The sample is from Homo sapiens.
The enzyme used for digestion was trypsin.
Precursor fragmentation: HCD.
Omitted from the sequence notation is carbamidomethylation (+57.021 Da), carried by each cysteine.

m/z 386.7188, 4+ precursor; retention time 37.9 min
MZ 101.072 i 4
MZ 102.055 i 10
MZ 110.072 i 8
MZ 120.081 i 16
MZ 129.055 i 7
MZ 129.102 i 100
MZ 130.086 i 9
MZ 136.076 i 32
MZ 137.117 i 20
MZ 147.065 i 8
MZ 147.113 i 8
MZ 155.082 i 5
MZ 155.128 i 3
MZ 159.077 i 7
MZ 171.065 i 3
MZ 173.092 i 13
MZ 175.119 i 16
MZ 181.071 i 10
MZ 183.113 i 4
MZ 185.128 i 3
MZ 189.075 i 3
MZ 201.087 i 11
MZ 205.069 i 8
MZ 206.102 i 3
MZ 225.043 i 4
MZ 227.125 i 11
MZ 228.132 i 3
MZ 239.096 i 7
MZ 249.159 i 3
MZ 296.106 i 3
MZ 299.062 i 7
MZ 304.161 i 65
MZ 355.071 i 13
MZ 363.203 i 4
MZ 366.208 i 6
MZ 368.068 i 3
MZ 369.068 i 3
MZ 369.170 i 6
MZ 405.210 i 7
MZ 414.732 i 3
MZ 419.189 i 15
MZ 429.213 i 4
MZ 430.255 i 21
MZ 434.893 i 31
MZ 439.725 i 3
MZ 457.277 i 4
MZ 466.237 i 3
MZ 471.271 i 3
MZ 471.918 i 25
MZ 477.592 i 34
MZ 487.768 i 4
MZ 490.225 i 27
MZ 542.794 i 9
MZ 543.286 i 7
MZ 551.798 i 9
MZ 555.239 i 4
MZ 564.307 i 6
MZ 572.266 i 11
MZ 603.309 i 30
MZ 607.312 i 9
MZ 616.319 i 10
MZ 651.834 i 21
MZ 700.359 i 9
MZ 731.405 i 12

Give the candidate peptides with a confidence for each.
IKAEQDKKIADER (0.99)

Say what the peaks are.
Imm-Q = 101.072; Imm-E = 102.055; int AE-CO = 173.092; y1 = 175.119; int IA = 185.128; int AE = 201.087; y2 = 304.161; y6 2+ = 366.208; y3 = 419.189; y7 2+ = 430.255; y11 3+ = 434.893; b8 2+ = 471.271; y12 3+ = 477.592; y8 2+ = 487.768; y4 = 490.225; y9-H2O 2+ = 542.794; y9-NH3 2+ = 543.286; y9 2+ = 551.798; y5 = 603.309; y10-H2O 2+ = 607.312; y10 2+ = 616.319; y11 2+ = 651.834; y6 = 731.405

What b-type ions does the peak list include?
b8.

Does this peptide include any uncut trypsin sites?
3, on the C-terminal side of K2, K7 and K8.

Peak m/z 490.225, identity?
Identity of m/z 490.225: y4 - the last 4 residues (ADER), charge 1+.

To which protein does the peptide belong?
Caldesmon (CALD1, Q05682), residues 280 to 292.